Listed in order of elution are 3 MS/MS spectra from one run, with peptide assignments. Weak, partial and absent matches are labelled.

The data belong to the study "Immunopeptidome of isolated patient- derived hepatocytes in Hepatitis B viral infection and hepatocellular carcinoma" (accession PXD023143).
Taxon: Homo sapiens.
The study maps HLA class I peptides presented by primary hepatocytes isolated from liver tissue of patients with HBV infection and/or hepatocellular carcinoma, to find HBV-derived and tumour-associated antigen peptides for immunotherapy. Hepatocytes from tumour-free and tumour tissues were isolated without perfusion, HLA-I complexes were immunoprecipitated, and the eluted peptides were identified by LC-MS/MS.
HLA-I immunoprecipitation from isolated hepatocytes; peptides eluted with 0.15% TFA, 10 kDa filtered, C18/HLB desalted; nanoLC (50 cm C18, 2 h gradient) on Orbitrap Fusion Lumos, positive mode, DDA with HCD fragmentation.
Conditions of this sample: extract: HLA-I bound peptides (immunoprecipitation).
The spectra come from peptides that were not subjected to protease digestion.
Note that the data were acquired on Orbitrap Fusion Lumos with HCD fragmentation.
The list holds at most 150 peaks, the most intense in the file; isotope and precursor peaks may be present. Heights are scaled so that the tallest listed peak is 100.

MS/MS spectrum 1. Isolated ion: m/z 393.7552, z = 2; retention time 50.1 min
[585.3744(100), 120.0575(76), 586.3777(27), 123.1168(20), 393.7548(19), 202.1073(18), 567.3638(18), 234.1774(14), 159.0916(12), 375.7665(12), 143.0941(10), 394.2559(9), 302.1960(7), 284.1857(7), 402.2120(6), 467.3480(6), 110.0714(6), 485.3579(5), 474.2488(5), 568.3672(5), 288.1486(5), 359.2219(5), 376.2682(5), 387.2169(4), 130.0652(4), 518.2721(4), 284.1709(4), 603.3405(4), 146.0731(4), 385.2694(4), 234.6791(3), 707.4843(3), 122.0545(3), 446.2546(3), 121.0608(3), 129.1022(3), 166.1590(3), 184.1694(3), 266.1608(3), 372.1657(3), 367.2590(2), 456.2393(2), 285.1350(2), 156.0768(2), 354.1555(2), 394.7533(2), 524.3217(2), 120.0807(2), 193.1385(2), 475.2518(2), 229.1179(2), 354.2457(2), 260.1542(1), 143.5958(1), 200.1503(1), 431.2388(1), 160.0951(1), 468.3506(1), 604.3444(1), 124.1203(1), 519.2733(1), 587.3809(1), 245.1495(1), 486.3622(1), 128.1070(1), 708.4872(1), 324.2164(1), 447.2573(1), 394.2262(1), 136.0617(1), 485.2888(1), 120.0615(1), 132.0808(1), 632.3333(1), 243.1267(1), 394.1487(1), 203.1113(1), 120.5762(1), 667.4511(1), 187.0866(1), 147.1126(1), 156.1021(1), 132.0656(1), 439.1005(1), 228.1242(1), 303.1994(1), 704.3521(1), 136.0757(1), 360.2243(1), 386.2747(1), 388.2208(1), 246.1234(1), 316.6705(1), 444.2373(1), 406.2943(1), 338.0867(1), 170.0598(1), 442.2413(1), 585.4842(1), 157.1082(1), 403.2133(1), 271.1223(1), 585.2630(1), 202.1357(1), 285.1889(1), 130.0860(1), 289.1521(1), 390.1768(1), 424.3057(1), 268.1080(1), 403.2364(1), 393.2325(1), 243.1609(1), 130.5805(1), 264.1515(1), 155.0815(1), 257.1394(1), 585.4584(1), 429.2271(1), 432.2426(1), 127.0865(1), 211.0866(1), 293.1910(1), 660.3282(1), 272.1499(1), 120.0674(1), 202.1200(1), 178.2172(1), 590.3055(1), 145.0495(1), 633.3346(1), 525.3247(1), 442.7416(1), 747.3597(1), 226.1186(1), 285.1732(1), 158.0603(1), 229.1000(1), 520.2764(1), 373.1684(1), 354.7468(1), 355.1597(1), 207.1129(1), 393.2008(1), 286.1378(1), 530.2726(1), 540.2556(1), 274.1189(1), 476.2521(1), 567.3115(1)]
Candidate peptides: unknown
Part of the spectrum fits: RMVSWSFHK (3+), giving y1 = 147.1126, y2 = 284.1709, b2 = 288.1486, b3 = 387.2169, y3 = 431.2388, b4 = 474.2488, y4 = 518.2721, b5 = 660.3282, y5 = 704.3521, b6 = 747.3597

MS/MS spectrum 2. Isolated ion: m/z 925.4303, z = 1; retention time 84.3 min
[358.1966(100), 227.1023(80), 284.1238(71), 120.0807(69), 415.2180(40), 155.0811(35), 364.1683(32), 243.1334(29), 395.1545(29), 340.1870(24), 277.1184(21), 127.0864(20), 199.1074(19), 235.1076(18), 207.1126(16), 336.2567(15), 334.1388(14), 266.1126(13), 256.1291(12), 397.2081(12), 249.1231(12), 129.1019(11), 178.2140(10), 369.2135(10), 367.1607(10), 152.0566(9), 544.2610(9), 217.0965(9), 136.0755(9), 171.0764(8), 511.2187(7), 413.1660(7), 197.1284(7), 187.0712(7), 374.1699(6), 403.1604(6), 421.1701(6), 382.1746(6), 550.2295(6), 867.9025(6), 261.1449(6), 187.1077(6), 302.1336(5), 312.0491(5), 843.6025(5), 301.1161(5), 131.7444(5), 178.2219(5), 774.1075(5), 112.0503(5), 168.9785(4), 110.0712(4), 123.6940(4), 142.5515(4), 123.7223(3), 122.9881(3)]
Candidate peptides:
1. FSFEGPEI - 0.95
Peak labels: immonium F = 120.0807, a2 = 207.1126, b2 = 235.1076, y2-H2O = 243.1334, y2 = 261.1449, int EGP-H2O = 266.1126, int EGP = 284.1238, int FEG = 334.1388, y3-H2O = 340.1870, y3 = 358.1966, b3 = 382.1746, y4-H2O = 397.2081, int EGPE = 413.1660, y4 = 415.2180, int SFEG = 421.1701, b4 = 511.2187, y5 = 544.2610, b5-H2O = 550.2295

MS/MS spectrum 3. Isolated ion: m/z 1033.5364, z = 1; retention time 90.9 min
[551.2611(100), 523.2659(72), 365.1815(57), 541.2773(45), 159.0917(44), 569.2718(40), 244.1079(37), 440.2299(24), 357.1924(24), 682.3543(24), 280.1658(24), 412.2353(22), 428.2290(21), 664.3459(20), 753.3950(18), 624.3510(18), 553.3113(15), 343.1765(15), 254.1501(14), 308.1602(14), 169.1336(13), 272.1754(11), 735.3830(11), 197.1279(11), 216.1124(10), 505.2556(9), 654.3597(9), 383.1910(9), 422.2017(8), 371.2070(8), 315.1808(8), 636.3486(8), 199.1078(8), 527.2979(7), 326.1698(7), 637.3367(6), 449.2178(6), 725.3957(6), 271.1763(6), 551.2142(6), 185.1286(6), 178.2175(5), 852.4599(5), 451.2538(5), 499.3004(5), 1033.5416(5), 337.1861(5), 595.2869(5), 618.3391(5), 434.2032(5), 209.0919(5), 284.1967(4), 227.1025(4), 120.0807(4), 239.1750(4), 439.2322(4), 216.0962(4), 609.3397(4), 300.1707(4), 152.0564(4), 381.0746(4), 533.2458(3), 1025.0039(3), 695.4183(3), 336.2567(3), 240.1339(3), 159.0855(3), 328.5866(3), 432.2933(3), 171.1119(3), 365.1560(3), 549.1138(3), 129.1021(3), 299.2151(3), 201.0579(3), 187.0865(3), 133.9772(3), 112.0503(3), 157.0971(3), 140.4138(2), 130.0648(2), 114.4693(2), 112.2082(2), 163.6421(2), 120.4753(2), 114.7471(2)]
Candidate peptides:
1. EPVGWIAVY - 0.95
Peak labels: immonium W = 159.0917, a2 = 199.1078, b2 = 227.1025, int PVG = 254.1501, int IAV = 284.1967, b3 = 326.1698, int VGW = 343.1765, int GWI = 357.1924, b4-H2O = 365.1815, int WIA = 371.2070, b4 = 383.1910, int GWIA = 428.2290, int PVGW = 440.2299, a5 = 541.2773, b5-H2O = 551.2611, int PVGWI = 553.3113, b5 = 569.2718, int PVGWIA = 624.3510, a6 = 654.3597, b6-H2O = 664.3459, b6 = 682.3543, a7 = 725.3957, b7-H2O = 735.3830, b7 = 753.3950, b8 = 852.4599